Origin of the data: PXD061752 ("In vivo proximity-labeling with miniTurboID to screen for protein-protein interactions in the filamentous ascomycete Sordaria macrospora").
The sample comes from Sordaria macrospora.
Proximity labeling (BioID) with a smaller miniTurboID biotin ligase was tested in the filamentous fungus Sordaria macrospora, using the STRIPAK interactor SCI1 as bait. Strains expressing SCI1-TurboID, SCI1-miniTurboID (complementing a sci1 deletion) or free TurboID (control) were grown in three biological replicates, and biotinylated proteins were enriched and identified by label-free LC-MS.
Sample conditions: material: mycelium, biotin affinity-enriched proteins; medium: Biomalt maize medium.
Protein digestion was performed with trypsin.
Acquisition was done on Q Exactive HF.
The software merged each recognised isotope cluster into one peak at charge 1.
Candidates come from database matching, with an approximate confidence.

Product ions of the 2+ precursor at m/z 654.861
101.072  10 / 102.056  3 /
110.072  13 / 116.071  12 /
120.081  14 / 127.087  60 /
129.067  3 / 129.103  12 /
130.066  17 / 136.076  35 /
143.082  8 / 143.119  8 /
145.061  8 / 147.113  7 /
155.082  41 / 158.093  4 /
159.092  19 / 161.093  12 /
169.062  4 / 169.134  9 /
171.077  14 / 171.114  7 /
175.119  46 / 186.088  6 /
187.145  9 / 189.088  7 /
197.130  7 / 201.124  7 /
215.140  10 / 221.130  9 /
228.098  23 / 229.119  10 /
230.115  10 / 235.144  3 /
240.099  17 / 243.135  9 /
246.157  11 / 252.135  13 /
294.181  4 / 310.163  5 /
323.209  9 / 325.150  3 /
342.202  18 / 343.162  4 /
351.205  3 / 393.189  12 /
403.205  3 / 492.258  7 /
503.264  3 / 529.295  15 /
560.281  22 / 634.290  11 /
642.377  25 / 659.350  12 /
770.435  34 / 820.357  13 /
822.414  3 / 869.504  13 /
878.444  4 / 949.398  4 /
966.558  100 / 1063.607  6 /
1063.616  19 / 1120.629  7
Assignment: STGPPVQLK[Biotin]R
How sure: good
Mods: biotinylation on K9
Formula: C57H97N17O16S
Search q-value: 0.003
From protein: Protein transport protein SEC31 (SMACR_06728, A0A8S8ZL78)
Organism: Sordaria macrospora
Labelled peaks:
101.072  10 Q immonium / 102.056  3 ? /
110.072  13 ? / 116.071  12 ? /
120.081  14 ? / 127.087  60 ? /
129.067  3 ? / 129.103  12 ? /
130.066  17 ? / 136.076  35 ? /
143.082  8 ? / 143.119  8 ? /
145.061  8 ? / 147.113  7 ? /
155.082  41 ? / 158.093  4 y1-NH3 /
159.092  19 ? / 161.093  12 a2 /
169.062  4 ? / 169.134  9 ? /
171.077  14 b2-H2O / 171.114  7 ? /
175.119  46 y1 / 186.088  6 ? /
187.145  9 ? / 189.088  7 b2 /
197.130  7 ? / 201.124  7 ? /
215.140  10 ? / 221.130  9 ? /
228.098  23 b3-H2O / 229.119  10 ? /
230.115  10 ? / 235.144  3 ? /
240.099  17 ? / 243.135  9 ? /
246.157  11 ? / 252.135  13 int GPP /
294.181  4 int PPV / 310.163  5 ? /
323.209  9 ? / 325.150  3 b4-H2O /
342.202  18 ? / 343.162  4 b4 /
351.205  3 int GPPV / 393.189  12 ? /
403.205  3 ? / 492.258  7 ? /
503.264  3 ? / 529.295  15 y2 /
560.281  22 ? / 634.290  11 ? /
642.377  25 y3 / 659.350  12 ? /
770.435  34 y4 / 820.357  13 ? /
822.414  3 ? / 869.504  13 y5 /
878.444  4 ? / 949.398  4 ? /
966.558  100 y6 / 1063.607  6 y7 /
1063.616  19 ? / 1120.629  7 y8